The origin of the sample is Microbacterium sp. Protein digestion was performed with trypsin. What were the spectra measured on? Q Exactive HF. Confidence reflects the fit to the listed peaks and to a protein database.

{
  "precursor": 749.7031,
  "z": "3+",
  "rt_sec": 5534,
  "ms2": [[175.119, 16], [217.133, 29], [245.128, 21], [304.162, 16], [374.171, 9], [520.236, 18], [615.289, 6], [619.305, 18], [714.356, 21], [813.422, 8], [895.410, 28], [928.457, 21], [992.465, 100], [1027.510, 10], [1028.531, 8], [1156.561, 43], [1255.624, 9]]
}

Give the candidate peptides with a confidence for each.
1. AGYSVHVVDVEVPFEVSEER, probability 99%

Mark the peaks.
175.119 is y1, 304.162 is y2, 520.236 is y4, 619.305 is y5, 895.410 is y7, 992.465 is y8, 615.289 is b6, 714.356 is b7, 813.422 is b8, 928.457 is b9, 1027.510 is b10, 1156.561 is b11, 1255.624 is b12, 217.133 is int PF-CO, 245.128 is int PF, 374.171 is int PFE

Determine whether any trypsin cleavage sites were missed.
Zero.

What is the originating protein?
UDP-N-acetylglucosamine kinase (MLI01_28560, A0A4Y4B813, Microbacterium maritypicum), residues 191 to 210.

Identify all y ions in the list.
y1, y2, y4, y5, y7 and y8.

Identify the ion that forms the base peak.
The identity of the m/z 992.465 peak is y8: the last 8 residues (PFEVSEER), charge 1+.